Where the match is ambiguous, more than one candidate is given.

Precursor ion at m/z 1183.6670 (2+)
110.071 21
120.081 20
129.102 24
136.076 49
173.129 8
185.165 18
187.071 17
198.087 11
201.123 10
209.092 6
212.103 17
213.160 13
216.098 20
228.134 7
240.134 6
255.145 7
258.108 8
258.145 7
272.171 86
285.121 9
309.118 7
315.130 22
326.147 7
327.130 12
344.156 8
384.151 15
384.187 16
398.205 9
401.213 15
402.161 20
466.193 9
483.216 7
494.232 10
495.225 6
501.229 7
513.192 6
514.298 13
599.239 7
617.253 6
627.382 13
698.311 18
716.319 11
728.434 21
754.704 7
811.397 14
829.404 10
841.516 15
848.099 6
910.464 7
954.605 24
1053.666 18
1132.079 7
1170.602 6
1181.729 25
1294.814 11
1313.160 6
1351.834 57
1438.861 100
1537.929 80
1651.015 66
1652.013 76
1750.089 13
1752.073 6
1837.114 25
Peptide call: GEQSQSVIVSGIQVLLTLLEPR (0.99)
Mass error: -0.9 ppm; Matched intensity: 78%; Cleavages seen: 19 of 21; From protein: Serine/threonine-protein phosphatase 6 regulatory subunit 1 (PPP6R1, Q9UPN7); Location: 258-279; Taxon: Homo sapiens; Peptide ends: one end was not made by the enzyme; Order taken from the database: G1-E2, P21-R22
Annotation:
272.171  y2
401.213  y3
514.298  y4
627.382  y5
728.434  y6
841.516  y7
954.605  y8
1053.666  y9
1181.729  y10
1294.814  y11
1351.834  y12
1438.861  y13
1537.929  y14
1651.015  y15
1750.089  y16
1837.114  y17
187.071  b2
315.130  b3
402.161  b4
617.253  b6
716.319  b7
829.404  b8
255.145  y2-NH3
384.187  y3-NH3
384.151  b4-H2O
513.192  b5-NH3
599.239  b6-H2O
698.311  b7-H2O
811.397  b8-H2O
910.464  b9-H2O
185.165  internal-VI-CO
198.087  internal-QS-H2O
213.160  internal-VI
216.098  internal-QS
228.134  internal-QV
240.134  internal-SGI-H2O
258.108  internal-EQ
258.145  internal-SGI
326.147  internal-QSQ-H2O
344.156  internal-QSQ
1652.013  y15+i

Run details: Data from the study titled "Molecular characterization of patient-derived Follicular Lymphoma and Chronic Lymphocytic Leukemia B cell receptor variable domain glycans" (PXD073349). The sample was obtained from Homo sapiens. The study characterises N-glycans occupying variable domain glycosylation sites of B cell receptors from patient-derived follicular lymphoma tumours, with chronic lymphocytic leukemia B cell clones as comparators. Immunoglobulins (IgG and IgM BCRs) were separated on gels and bands were digested and analysed by glycopeptide LC-MS; molecular dynamics relates glycan processing to site accessibility. Sample details: material: B cell receptor immunoglobulin (gel band); isotype: IgM. Peptides were produced with trypsin as the protease. MS used: Orbitrap Exploris 480.